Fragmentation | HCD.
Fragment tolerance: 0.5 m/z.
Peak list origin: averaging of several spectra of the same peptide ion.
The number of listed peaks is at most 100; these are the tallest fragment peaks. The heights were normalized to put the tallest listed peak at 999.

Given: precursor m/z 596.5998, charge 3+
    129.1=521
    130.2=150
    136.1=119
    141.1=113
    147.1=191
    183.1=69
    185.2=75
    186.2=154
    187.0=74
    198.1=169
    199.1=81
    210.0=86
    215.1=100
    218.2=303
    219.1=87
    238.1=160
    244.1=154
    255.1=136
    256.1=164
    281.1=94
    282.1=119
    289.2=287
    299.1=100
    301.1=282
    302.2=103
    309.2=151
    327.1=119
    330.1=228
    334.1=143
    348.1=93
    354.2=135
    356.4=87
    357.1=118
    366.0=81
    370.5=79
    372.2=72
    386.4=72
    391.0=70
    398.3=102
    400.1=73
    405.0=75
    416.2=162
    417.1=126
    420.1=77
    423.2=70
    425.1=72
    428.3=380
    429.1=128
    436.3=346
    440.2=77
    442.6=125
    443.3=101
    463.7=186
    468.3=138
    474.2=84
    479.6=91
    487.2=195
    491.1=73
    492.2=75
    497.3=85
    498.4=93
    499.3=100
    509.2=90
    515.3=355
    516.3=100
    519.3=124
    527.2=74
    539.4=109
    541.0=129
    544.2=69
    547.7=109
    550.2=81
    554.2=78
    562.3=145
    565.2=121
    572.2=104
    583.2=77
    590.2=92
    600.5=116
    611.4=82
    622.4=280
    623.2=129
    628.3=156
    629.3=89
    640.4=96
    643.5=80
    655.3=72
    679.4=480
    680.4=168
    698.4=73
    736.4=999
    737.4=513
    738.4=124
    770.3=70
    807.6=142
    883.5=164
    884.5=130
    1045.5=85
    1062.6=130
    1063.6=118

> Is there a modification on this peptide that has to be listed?
Yes, it carries phosphorylation on S8.

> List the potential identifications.
GKDDVIES[Phospho]GAGGGEFAAK - confident, 99%

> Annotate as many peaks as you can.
[(129.1, "y(1)-H2O"), (147.1, "y(1)"), (186.2, "b(2)"), (218.2, "y(2)"), (289.2, "y(3)"), (301.1, "b(3)"), (416.2, "b(4)"), (436.3, "y(4)"), (491.1, "b(9)(2+)"), (497.3, "b(5)-H2O"), (515.3, "b(5)"), (565.2, "y(5)"), (622.4, "y(6)"), (623.2, "y(6)+i"), (628.3, "b(6)"), (679.4, "y(7)"), (680.4, "y(7)+i"), (736.4, "y(8)"), (737.4, "y(8)+i"), (883.5, "b(9)-H3PO4"), (1062.6, "y(12)-H3PO4")]

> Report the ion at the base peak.
m/z 736.4 is y(8): the last 8 residues (GGGEFAAK), charge 1+.

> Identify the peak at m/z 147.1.
The peak at m/z 147.1 is the ion y(1), which here means the last residue (K), charge 1+.